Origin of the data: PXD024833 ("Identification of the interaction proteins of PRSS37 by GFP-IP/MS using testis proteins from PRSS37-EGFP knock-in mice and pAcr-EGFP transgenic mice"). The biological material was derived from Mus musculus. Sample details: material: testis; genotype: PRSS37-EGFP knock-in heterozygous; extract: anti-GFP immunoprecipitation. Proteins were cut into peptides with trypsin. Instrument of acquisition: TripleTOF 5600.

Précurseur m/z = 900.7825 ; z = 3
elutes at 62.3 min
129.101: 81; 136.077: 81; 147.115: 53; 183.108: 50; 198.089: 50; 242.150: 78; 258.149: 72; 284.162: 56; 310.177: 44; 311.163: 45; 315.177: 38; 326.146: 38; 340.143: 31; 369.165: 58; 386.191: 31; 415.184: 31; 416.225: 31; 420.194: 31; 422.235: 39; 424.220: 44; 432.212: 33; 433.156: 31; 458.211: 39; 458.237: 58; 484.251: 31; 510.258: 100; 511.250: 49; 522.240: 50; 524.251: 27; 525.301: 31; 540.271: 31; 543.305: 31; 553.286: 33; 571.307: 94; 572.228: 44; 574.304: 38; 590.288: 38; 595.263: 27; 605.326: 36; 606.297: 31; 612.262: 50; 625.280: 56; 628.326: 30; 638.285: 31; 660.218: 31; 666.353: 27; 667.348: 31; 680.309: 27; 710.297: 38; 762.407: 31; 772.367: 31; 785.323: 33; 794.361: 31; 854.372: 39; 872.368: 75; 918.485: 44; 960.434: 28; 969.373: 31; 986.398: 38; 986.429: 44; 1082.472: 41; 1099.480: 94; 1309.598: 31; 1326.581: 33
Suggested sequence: AEKEIYALQNTLQVLNSC(cam)NSNYK
Confidence: probable
Calculated mass: 2699.3225 Da | Backbone bonds with an ion: 10 of 22 | Source protein: Coiled-coil domain-containing protein 39 (Ccdc39, Q9D5Y1) | Location: 688-710 | Taxon: Mus musculus | Stretches of unproven order: A1-I5, Y6-L8, Q9-V14, C18-N19
Matched peaks:
m/z 147.115: y1
m/z 310.177: y2
m/z 424.220: y3
m/z 511.250: y4
m/z 785.323: y6
m/z 872.368: y7
m/z 986.398: y8
m/z 1099.480: y9
m/z 571.307: b5
m/z 918.485: b8
m/z 129.101: y1-18
m/z 969.373: y8-17
m/z 1082.472: y9-17
m/z 1309.598: y11-17
m/z 136.077: imm Y